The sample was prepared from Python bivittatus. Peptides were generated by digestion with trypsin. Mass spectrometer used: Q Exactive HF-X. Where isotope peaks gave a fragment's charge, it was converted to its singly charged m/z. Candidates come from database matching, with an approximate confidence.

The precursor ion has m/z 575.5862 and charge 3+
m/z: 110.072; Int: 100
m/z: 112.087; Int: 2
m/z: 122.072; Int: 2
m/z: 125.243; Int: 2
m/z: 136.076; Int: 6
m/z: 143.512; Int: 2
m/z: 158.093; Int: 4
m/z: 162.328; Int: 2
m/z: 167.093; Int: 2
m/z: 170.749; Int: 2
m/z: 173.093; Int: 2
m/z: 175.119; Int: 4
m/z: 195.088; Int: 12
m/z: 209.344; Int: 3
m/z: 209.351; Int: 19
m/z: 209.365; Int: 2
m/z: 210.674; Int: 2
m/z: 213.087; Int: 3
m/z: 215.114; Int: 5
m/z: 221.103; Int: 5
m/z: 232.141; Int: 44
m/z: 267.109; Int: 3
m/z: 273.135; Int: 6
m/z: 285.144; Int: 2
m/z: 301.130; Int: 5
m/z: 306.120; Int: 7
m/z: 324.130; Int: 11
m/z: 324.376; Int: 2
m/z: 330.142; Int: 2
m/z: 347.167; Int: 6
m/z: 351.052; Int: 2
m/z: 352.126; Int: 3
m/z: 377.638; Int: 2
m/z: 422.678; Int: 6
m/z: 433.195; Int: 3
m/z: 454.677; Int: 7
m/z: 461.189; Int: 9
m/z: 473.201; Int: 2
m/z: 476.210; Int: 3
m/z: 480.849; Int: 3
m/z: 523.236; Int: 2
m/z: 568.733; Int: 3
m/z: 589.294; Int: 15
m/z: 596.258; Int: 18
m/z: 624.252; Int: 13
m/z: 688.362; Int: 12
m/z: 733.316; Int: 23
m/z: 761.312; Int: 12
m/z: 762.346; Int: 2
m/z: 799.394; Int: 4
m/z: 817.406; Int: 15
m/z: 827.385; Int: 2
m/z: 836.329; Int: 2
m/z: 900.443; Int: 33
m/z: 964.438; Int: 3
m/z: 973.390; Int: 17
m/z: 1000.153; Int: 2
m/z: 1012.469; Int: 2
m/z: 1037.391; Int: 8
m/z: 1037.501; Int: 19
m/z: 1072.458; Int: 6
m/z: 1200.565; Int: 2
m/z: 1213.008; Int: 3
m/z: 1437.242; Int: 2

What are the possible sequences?
HGEHYHM(ox)EVLEDGR
Estimated confidence: 0.99

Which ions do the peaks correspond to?
  110.072 immonium H
  112.087 immonium R-NH3
  136.076 immonium Y
  158.093 y1-NH3
  167.093 a2
  175.119 y1
  195.088 b2
  215.114 y2-NH3
  232.141 y2
  267.109 internal-EH
  273.135 internal-HY-CO
  301.130 internal-HY
  306.120 b3-H2O
  324.130 b3
  330.142 y3-NH3
  347.167 y3
  433.195 a4
  454.677 b7++
  461.189 b4
  476.210 y4
  568.733 b9++
  589.294 y5
  596.258 a5
  624.252 b5
  688.362 y6
  733.316 a6
  761.312 b6
  799.394 y7-H2O
  817.406 y7
  900.443 y8-CH4SO
  964.438 y8
  973.390 b8-CH4SO
  1037.391 b8
  1037.501 y9-CH4SO
  1072.458 b9-CH4SO
  1200.565 y10-CH4SO